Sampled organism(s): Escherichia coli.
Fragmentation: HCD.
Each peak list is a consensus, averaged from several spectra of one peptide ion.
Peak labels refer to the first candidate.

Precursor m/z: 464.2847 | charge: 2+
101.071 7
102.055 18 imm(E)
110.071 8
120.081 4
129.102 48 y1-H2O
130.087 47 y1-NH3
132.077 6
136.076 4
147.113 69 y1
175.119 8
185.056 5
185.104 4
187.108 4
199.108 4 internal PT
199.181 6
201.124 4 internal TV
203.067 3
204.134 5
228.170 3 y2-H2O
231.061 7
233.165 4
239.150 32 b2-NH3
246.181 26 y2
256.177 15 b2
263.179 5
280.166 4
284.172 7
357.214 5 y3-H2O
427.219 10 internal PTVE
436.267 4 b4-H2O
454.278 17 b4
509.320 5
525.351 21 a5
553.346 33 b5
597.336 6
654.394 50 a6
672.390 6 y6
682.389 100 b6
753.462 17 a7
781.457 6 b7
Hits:
  VRPTVEVK [0.99]
PTMs: none
Chemical formula: C41H74N12O12
Monoisotopic mass: 926.5549 Da
Protein match: Small ribosomal subunit protein uS7 (rpsG, P02359)
Taxon: Escherichia coli